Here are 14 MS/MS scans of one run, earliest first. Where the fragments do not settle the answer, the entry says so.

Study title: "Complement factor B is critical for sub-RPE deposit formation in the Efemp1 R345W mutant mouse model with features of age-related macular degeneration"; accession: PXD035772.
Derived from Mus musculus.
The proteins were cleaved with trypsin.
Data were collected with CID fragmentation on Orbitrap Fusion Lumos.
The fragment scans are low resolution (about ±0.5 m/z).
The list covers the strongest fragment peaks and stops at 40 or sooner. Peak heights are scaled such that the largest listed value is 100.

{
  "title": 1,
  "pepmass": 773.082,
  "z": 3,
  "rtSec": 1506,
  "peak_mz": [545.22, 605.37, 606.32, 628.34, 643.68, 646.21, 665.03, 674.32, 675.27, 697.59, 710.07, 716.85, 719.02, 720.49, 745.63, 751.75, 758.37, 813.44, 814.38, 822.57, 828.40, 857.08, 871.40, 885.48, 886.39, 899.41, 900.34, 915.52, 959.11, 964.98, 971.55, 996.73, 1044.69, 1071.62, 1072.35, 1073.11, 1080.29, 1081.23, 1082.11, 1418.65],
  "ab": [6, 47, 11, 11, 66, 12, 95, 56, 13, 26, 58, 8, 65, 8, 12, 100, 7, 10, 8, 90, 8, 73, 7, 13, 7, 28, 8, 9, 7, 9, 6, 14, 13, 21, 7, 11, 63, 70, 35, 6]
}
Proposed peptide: [+229.1629]-GNSGEPGAP[+15.9949]GNK[+229.1629]GDTGAK[+229.1629]
Assignment confidence: favoured, 70%
Observed mass: 2316.224 Da
Ion assignments:
- y4, 605.37
- y5, 720.49
- y10, 1418.65
- y10++, 710.07
- y11++, 745.63
- y13++, 822.57
- y15++, 915.52
- y16++, 959.11
- b4, 545.22
- b5, 674.32
- b7, 828.40
- b8, 899.41
- b14++, 857.08
- b17++, 971.55
- y13-H2O++, 813.44
- a8, 871.40
- y4 13C, 606.32
- b5 13C, 675.27
- b8 13C, 900.34

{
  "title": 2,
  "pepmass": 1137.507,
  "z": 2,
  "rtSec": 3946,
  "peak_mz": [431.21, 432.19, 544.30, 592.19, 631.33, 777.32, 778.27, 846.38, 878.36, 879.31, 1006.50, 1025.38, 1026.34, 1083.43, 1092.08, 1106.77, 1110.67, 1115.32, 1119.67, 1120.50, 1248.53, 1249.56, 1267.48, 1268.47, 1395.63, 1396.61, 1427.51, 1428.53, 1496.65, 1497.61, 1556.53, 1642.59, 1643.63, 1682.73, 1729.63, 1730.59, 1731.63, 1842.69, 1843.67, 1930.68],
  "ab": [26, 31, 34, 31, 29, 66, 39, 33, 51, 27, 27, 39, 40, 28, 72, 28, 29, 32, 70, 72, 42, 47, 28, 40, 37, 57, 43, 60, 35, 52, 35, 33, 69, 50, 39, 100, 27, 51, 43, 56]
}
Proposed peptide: [+229.1629]-NSLSSQC[+57.0215]NQFTGQC[+57.0215]PC[+57.0215]R picked at isotope +1
Assignment confidence: favoured, 65%
Alternatives: [+229.1629]-NSLSSQC[+57.0215]NQFTGQ[+0.9840]C[+57.0215]PC[+57.0215]R, outside chance, 25%; [+229.1629]-NSLSSQC[+57.0215]NQ[+0.9840]FTGQC[+57.0215]PC[+57.0215]R, outside chance, 5%
The extra dalton could be deamidation or an isotope peak.
Observed mass: 2272.999 Da (M+1 peak)
Ion assignments for the first candidate:
- y3, 432.19
- y4, 592.19
- y6, 777.32
- y7, 878.36
- y8, 1025.38
- y10, 1267.48
- y11, 1427.51
- y13, 1642.59
- y14, 1729.63
- y15, 1842.69
- b2, 431.21
- b3, 544.30
- b4, 631.33
- b6, 846.38
- b7, 1006.50
- b8, 1120.50
- b9, 1248.53
- b10, 1395.63
- b11, 1496.65
- y6 13C, 778.27
- y7 13C, 879.31
- y15 13C, 1843.67

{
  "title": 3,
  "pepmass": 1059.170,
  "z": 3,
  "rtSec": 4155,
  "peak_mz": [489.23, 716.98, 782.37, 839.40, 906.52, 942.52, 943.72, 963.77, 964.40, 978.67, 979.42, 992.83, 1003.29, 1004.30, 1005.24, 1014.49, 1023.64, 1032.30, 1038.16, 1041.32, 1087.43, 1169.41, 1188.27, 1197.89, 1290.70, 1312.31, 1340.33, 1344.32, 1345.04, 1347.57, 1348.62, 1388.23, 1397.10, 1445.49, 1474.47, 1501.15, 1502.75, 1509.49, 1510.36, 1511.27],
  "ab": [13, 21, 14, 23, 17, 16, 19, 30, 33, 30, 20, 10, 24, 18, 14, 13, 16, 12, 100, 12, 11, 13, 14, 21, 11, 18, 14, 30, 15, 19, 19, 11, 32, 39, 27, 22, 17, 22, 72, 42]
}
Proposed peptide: [+229.1629]-GPP[+15.9949]GPMGPP[+15.9949]GLAGPP[+15.9949]GESGREGSP[+15.9949]GAEGSP[+15.9949]GR
Assignment confidence: outside chance, 30%
Observed mass: 3174.488 Da
Ion assignments:
- y5, 489.23
- y11, 1003.29
- y15++, 716.98
- y20++, 943.72
- y21++, 978.67
- y25++, 1169.41
- y26++, 1197.89
- y29++, 1340.33
- y30++, 1397.10
- y31++, 1445.49
- y31+++, 963.77
- b6, 782.37
- b7, 839.40
- b12, 1290.70
- b13, 1347.57
- b21++, 1087.43
- b27++, 1344.32
- b31++, 1501.15
- y11 13C, 1004.30
- b13 13C, 1348.62

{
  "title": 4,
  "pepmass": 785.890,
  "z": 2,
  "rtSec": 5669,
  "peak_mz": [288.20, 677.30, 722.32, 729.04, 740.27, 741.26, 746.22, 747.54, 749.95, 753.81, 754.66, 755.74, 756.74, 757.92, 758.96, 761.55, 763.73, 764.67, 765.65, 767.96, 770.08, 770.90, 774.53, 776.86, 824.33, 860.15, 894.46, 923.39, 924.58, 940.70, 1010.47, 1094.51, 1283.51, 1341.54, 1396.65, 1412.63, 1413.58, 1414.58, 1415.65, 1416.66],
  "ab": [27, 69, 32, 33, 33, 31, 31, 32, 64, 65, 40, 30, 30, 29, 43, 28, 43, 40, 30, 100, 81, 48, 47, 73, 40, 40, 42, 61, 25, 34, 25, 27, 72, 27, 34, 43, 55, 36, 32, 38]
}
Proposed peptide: [+229.1629]-SC[+57.0215]AEFVSGSQ[+0.9840]LR
Assignment confidence: secure, 98%
Molecular formula: C63[13C]4H108N17[15N]O23S; Observed mass: 1569.765 Da
Ion assignments:
- y2, 288.20
- y7, 747.54
- y8, 894.46
- y10, 1094.51
- b4, 677.30
- b5, 824.33
- b6, 923.39
- b7, 1010.47
- b10, 1283.51
- b11, 1396.65
- prec-H2O++, 776.86
- b6 13C, 924.58

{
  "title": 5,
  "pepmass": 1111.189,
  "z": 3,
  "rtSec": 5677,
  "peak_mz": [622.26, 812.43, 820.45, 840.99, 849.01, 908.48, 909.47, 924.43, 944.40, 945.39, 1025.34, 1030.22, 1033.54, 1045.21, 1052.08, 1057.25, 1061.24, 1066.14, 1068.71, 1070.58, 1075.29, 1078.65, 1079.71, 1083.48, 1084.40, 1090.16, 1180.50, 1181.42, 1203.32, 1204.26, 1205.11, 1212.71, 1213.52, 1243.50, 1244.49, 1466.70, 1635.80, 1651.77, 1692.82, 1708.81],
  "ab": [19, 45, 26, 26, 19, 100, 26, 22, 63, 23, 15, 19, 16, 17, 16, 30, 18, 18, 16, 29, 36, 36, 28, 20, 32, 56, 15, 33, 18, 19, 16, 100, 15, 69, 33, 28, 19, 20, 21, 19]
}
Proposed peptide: [+229.1629]-GLP[+15.9949]GPP[+15.9949]GAP[+15.9949]GPQGFQGPP[+15.9949]GEP[+15.9949]GEPGGSGP[+15.9949]M[+15.9949]GPR
Assignment confidence: outside chance, 35%
Observed mass: 3330.545 Da
Ion assignments:
- y10, 944.40
- y13, 1243.50
- y13++, 622.26
- y17++, 820.45
- y18++, 849.01
- y25++, 1212.71
- y31++, 1466.70
- b8, 908.48
- b10, 1078.65
- b15, 1635.80
- b16, 1692.82
- b20++, 1045.21
- b8 13C, 909.47
- y10 13C, 945.39
- b10 13C, 1079.71
- y13 13C, 1244.49

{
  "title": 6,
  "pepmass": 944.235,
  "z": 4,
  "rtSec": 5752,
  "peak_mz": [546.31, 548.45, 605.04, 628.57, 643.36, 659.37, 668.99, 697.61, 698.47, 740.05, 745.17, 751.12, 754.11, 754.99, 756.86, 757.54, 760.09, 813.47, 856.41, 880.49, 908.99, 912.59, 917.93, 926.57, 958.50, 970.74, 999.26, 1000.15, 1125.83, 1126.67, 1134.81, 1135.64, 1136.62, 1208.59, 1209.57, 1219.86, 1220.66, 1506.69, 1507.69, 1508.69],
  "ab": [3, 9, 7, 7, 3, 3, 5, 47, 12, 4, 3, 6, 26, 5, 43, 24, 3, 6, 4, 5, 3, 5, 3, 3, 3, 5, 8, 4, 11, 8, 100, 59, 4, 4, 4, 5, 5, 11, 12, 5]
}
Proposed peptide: [+229.1629]-GDSGPP[+15.9949]GPQGLQGIP[+15.9949]GTGGPP[+15.9949]GENGK[+229.1629]P[+15.9949]GEP[+15.9949]GP[+15.9949]K[+229.1629]
Assignment confidence: outside chance, 30%
Observed mass: 3772.911 Da
Ion assignments:
- y4, 659.37
- y7, 958.50
- y15++, 970.74
- y16++, 999.26
- y19++, 1134.81
- y19+++, 756.86
- y21++, 1219.86
- y22+++, 856.41
- b5, 643.36
- b7, 813.47
- b10++, 548.45
- b11, 1208.59
- b13++, 697.61
- b14, 1506.69
- b14++, 754.11
- b18++, 917.93
- y19-H2O++, 1125.83
- b17-H2O++, 880.49
- b18-H2O++, 908.99
- b14 13C, 1507.69

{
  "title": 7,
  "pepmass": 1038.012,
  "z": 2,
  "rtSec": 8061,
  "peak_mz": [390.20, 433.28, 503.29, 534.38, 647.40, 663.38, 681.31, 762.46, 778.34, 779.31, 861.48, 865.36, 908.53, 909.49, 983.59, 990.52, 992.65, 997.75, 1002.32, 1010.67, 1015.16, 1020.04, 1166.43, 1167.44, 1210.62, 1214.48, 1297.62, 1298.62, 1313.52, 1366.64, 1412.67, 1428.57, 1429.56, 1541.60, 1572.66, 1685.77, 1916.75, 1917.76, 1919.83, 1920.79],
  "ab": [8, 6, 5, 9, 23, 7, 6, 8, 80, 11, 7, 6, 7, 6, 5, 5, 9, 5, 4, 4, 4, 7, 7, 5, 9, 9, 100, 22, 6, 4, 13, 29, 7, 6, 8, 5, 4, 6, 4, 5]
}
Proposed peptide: [+229.1629]-C[+57.0215]IC[+57.0215]N[+0.9840]SGYEVDITGK[+229.1629]
Assignment confidence: secure, 99%
Molecular formula: C82[13C]8H145N19[15N]2O30S2; Observed mass: 2074.009 Da
Ion assignments:
- y2, 433.28
- y3, 534.38
- y4, 647.40
- y5, 762.46
- y6, 861.48
- y7, 990.52
- y9, 1210.62
- y10, 1297.62
- y11, 1412.67
- y12, 1572.66
- y13, 1685.77
- b1, 390.20
- b2, 503.29
- b3, 663.38
- b4, 778.34
- b5, 865.36
- b8, 1214.48
- b9, 1313.52
- b10, 1428.57
- b11, 1541.60
- b4 13C, 779.31
- y10 13C, 1298.62
- b10 13C, 1429.56

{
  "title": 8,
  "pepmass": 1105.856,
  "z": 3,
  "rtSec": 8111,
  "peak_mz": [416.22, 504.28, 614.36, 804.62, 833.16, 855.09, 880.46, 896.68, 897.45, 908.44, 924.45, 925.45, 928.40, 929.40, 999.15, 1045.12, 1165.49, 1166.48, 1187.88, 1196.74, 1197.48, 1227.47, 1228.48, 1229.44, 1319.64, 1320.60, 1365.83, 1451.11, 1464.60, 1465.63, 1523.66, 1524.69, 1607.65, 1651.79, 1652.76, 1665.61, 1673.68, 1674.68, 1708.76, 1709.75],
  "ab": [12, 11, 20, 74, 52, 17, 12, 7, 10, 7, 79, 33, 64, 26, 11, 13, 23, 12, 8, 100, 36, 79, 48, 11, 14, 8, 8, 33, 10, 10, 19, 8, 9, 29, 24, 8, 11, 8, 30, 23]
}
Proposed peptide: unassigned
Observed mass: 3314.546 Da

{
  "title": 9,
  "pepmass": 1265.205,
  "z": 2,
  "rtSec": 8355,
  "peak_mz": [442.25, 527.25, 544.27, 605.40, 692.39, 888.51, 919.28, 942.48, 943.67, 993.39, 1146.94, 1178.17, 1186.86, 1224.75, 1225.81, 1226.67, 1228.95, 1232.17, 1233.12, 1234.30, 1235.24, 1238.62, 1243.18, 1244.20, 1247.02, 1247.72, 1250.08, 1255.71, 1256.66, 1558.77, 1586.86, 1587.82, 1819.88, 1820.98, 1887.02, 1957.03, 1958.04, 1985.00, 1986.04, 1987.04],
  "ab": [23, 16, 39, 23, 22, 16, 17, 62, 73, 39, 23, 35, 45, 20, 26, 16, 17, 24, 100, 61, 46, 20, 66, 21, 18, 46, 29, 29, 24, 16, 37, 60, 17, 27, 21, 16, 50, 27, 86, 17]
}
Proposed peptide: [+229.1629]-IVYSPVAGTRPSESIVVPGNTR picked at isotope +1
Assignment confidence: probable, 90%
Molecular formula: C109[13C]4H187N30[15N]O34; Observed mass: 2528.395 Da (M+1 peak)
Ion assignments:
- y5, 544.27
- y9, 942.48
- y18++, 919.28
- b2, 442.25
- b3, 605.40
- b4, 692.39
- b6, 888.51
- b13, 1586.86
- b16++, 943.67
- b17, 1985.00
- b17++, 993.39
- y5-NH3, 527.25
- y12-NH3, 1238.62
- y18-NH3, 1819.88
- a13, 1558.77
- a17, 1957.03

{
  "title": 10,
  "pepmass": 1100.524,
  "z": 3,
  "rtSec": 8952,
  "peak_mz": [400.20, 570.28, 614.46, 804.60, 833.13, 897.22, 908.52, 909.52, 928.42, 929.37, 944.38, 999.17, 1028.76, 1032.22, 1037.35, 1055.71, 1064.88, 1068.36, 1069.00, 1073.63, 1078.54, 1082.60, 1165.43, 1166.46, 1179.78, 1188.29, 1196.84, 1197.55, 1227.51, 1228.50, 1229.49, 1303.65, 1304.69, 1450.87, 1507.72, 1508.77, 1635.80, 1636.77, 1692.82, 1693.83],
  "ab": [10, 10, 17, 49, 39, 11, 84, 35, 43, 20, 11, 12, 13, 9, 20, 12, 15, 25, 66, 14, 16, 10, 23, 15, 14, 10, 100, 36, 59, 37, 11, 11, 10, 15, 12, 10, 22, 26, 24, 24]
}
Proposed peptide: [+229.1629]-GLP[+15.9949]GPP[+15.9949]GAP[+15.9949]GPQGFQGPPGEP[+15.9949]GEP[+15.9949]GGSGPMGPR
Assignment confidence: outside chance, 35%
Observed mass: 3298.550 Da
Ion assignments:
- y10, 928.42
- y13, 1227.51
- y17++, 804.60
- y18++, 833.13
- y19++, 897.22
- y21++, 999.17
- y25++, 1196.84
- y31++, 1450.87
- b2, 400.20
- b4, 570.28
- b8, 908.52
- b10, 1078.54
- b12, 1303.65
- b14, 1507.72
- b15, 1635.80
- b16, 1692.82
- b18++, 944.38
- b20++, 1037.35
- y13++ or y6, 614.46
- b8 13C, 909.52
- y10 13C, 929.37
- y13 13C, 1228.50
- b12 13C, 1304.69
- b14 13C, 1508.77
- b15 13C, 1636.77
- b16 13C, 1693.83

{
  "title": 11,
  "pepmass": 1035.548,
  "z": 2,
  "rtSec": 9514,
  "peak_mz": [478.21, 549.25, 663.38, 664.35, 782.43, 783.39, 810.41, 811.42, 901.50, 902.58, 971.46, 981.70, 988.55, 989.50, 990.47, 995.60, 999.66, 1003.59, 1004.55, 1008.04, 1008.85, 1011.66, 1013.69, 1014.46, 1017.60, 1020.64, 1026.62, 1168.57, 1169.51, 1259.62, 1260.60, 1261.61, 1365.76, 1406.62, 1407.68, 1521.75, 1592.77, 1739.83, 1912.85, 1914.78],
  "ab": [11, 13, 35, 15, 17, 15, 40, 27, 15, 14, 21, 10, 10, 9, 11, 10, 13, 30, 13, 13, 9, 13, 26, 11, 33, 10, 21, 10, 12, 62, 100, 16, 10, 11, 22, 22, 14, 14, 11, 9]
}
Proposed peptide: [+229.1629]-TFAN[+0.9840]FPSSSPVSASTLAR
Assignment confidence: uncertain, 45%
Alternatives: [+229.1629]-TFANFPSSSPVSASTLAR picked at isotope +1, uncertain, 45%
The extra dalton could be deamidation or an isotope peak.
Observed mass: 2069.081 Da
Ion assignments for the first candidate:
- y9, 901.50
- y10, 988.55
- y13, 1259.62
- y14, 1406.62
- y15, 1521.75
- y16, 1592.77
- y17, 1739.83
- b2, 478.21
- b3, 549.25
- b4, 664.35
- b5, 811.42
- b7, 995.60
- b9, 1169.51
- b11, 1365.76
- y10-NH3, 971.46
- prec-H2O++, 1026.62

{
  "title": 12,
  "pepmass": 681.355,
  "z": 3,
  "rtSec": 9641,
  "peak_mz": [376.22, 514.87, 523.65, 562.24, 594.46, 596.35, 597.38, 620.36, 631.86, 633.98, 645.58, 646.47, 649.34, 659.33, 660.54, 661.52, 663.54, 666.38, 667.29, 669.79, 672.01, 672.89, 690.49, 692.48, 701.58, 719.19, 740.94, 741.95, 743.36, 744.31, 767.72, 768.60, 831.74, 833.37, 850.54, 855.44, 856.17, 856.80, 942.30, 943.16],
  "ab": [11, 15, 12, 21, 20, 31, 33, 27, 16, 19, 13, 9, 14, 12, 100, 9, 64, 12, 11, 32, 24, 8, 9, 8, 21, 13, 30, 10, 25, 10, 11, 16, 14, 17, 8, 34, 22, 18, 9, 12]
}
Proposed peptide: [+229.1629]-AANLFAQTYGLTGSQDR
Assignment confidence: uncertain, 60%
Observed mass: 2041.043 Da
Ion assignments:
- y5, 562.24
- y6, 663.54
- y8, 833.37
- b10++, 633.98
- b11++, 690.49
- b12++, 740.94
- b9-H2O++, 596.35

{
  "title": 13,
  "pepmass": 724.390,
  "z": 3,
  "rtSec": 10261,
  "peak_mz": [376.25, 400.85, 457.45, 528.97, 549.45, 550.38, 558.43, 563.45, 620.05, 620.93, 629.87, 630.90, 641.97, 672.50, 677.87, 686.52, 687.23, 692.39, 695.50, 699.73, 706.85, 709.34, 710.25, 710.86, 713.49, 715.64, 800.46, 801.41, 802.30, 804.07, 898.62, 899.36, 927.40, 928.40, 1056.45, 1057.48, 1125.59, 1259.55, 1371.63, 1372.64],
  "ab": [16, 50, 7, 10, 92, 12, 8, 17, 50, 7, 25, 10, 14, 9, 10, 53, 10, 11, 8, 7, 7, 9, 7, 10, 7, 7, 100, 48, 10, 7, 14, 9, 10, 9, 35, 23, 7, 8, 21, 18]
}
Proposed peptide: [+229.1629]-NSSYFVEW[+15.9949]IPNNVK[+229.1629]
Assignment confidence: uncertain, 40%
Observed mass: 2170.148 Da
Ion assignments:
- y1, 376.25
- y5, 800.46
- y5++, 400.85
- y6++, 457.45
- y7++, 558.43
- y9++, 672.50
- b6, 927.40
- b7, 1056.45
- b7++, 528.97
- b8++, 629.87
- b9, 1371.63
- b9++, 686.52
- b13++, 898.62
- a6, 899.36
- y5 13C, 801.41
- b7 13C, 1057.48
- b9 13C, 1372.64

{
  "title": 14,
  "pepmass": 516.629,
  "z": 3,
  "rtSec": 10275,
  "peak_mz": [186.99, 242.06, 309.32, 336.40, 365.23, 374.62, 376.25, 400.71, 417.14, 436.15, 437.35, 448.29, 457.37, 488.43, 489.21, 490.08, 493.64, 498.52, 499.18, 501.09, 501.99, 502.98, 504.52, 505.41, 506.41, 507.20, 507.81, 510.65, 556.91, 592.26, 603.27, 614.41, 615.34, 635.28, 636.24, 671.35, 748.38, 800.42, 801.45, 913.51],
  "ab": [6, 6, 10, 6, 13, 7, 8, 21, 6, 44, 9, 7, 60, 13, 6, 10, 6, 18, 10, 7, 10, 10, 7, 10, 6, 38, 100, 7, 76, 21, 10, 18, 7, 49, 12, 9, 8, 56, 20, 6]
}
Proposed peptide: [+229.1629]-LATVGELQAAW[+3.9949]R
Assignment confidence: probable, 90%
Molecular formula: C66[13C]4H115N18[15N]O20; Observed mass: 1546.865 Da
Ion assignments:
- y2, 365.23
- y3, 436.15
- y4, 507.20
- y5, 635.28
- y6, 748.38
- y6++, 374.62
- y11++, 603.27
- b4, 614.41
- b5, 671.35
- b6, 800.42
- b6++, 400.71
- b7, 913.51
- b7++, 457.37
- b9++, 556.91
- b10++, 592.26
- b7-H2O++, 448.29
- prec-H2O+++, 510.65
- y3 13C, 437.35
- b4 13C, 615.34
- y5 13C, 636.24
- b6 13C, 801.45